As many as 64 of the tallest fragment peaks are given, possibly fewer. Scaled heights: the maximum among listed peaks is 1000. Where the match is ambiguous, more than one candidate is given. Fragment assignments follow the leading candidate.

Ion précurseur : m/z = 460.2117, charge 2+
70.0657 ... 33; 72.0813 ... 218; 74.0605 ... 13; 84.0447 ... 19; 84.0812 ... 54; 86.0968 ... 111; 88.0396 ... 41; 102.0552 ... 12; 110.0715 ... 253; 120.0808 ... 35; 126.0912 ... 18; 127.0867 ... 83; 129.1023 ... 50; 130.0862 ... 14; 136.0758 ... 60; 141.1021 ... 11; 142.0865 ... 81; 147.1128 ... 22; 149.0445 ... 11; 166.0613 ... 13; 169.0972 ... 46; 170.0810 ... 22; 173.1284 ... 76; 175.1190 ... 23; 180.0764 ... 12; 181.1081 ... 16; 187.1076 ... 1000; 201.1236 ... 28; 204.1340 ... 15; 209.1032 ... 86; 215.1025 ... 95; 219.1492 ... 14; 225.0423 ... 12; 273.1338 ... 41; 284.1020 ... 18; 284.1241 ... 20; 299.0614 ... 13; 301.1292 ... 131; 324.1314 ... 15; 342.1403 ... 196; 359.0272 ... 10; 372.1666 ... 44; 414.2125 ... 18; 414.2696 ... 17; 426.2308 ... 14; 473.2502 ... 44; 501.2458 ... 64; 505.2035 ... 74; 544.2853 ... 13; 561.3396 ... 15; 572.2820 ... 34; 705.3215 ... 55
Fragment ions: none made
Match: unassigned

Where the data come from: Sample organism: Drosophila melanogaster. Recorded for this sample: material: larval hemolymph; genotype: fat body Mgat2-V5-TurboID (Golgi-targeted); treatment: wing disc ablation. enzyme=trypsin. Instrument used: Q Exactive. Fragmentation used: HCD.